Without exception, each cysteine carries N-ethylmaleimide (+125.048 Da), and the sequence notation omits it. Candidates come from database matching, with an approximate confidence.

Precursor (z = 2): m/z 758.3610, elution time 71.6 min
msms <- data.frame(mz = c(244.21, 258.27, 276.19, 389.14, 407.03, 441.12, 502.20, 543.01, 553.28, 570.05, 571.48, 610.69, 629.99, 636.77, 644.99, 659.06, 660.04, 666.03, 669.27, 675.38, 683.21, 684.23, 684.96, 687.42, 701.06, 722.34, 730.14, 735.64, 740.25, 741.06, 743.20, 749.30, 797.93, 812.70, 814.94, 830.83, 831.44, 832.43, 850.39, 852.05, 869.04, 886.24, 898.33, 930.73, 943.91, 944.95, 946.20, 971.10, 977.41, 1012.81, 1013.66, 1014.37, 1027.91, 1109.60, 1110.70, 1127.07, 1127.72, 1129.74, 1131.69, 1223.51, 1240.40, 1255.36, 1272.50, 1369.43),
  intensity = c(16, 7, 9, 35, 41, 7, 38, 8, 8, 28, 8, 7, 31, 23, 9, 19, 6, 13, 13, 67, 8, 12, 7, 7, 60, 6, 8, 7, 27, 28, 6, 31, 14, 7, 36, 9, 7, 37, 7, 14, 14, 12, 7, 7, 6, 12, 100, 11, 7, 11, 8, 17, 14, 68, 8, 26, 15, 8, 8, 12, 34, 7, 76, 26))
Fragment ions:
  276.19 y2 +EK
  389.14 y3 +I
  502.20 y4 +I
  629.99 y5 +Q
  832.43 y7 +MA
  946.20 y8 +N
  1109.60 y9 +Y
  1272.50 y10 +Y
  636.77 y10²⁺
  244.21 b2 +DQ
  407.03 b3 +Y
  570.05 b4 +Y
  684.23 b5 +N
  814.94 b6 +M
  886.24 b7 +A
  1014.37 b8 +Q
  1240.40 b10 +II
  1369.43 b11 +E
  683.21 y6-H2O
  1255.36 y10-NH3
  666.03 b5-H2O
  869.04 b7-NH3
  1223.51 b10-NH3
  701.06 y6 or y11²⁺
  749.30 precursor-H2O²⁺
  1110.70 y9 iso1
Candidate peptides: {"DQYYNMAQIIEK": "99%"}
Elemental formula: C67H102N16O22S; Monoisotopic mass: 1514.7075 Da; Intensity explained: 63%; Measured neutral mass: 1514.707 Da; Order taken from the database: D1-Q2

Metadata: Peptides were generated by digestion with trypsin. How were the spectra acquired? On Orbitrap Fusion Lumos, using CID. Expect fragment mass errors of up to 0.5 m/z.